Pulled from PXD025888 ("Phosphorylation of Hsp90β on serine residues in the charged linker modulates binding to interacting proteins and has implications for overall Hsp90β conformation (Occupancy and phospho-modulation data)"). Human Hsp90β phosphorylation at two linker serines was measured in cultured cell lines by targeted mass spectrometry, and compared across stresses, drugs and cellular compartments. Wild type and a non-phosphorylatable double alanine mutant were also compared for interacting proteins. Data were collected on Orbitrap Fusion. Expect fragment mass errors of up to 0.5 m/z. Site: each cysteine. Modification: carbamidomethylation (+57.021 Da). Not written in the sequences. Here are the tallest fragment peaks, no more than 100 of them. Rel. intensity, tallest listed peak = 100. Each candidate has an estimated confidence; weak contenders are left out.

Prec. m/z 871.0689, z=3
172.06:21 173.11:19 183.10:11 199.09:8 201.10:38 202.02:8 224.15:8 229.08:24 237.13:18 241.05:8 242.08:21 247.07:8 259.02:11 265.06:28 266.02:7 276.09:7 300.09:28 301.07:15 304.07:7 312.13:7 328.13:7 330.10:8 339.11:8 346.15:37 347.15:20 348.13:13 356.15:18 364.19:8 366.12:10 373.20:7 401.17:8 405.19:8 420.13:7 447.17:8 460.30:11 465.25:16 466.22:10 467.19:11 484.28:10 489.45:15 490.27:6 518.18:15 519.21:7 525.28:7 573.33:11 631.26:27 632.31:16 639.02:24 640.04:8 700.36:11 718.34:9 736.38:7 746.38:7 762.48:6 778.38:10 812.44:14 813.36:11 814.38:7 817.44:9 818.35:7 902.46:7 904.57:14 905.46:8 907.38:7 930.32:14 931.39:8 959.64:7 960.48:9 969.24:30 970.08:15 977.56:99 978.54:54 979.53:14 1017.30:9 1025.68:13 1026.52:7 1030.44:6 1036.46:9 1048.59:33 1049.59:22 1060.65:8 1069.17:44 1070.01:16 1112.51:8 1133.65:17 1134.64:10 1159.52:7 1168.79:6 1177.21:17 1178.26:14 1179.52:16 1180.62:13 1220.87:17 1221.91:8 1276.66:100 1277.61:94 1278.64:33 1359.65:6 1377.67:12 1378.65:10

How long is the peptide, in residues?
The peptide has 22 residues.

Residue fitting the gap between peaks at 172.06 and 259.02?
That is a gap of 86.96, so it matches serine (S) (residue mass 87.03).

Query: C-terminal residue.
Lysine (K)

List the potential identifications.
{"GNSSESIEAIR[Label:13C(6)15N(4)]EYEEEFFQNSK[Label:13C(6)15N(2)]": 0.99}

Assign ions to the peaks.
172.06 = b2, 224.15 = y2-18, 241.05 = b3-18, 242.08 = y2, 259.02 = b3, 328.13 = b4-18, 339.11 = y3-17, 346.15 = b4, 356.15 = y3, 447.17 = a5, 467.19 = y4-17, 484.28 = y4, 631.26 = y5, 778.38 = y6, 812.44 = y12^2, 904.57 = y14^2, 907.38 = y7, 969.24 = y15^2, 1025.68 = y16^2, 1036.46 = y8, 1069.17 = y17^2, 1133.65 = y18^2, 1177.21 = y19^2